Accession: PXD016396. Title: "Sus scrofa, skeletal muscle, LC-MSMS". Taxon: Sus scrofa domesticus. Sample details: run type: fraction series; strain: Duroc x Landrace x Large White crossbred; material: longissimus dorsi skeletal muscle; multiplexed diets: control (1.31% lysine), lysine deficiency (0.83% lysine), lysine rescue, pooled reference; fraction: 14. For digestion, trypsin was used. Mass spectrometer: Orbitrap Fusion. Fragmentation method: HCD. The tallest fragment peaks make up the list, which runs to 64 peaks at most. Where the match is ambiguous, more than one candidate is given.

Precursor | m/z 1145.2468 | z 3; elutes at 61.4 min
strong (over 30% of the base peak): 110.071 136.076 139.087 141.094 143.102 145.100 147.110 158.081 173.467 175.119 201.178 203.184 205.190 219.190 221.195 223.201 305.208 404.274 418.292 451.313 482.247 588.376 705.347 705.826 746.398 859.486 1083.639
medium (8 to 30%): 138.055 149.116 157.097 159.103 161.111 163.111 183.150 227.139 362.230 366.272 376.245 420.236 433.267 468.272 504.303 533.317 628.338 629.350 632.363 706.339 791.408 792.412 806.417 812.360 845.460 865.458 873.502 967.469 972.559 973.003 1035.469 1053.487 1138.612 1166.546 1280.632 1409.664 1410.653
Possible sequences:
#1 [iTRAQ8plex]-VEGDTC[Carbamidomethyl]SLNEFTITGSTYAPIGEVHK[iTRAQ8plex], probability 0.90
Modifications: an iTRAQ 8-plex tag on the N-terminus, carbamidomethylation on C6 and an iTRAQ 8-plex tag on K26
Elemental formula: C136[13C]14H237N37[15N]2O50S
Precursor mass error: -4.3 ppm
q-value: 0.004
Observed mass: 3432.719 Da
What each peak is:
| m/z | ion |
|---|---|
| 110.071 | imm H |
| 136.076 | imm Y |
| 305.208 | whole tag |
| 404.274 | b1 |
| 451.313 | y1 |
| 533.317 | b2 |
| 588.376 | y2 |
| 806.417 | b5 |
| 873.502 | y5 |
| 1035.469 | b7-H2O |
| 1053.487 | b7 |
| 1083.639 | y7 |
| 1166.546 | b8 |
| 1280.632 | b9 |
| 1409.664 | b10 |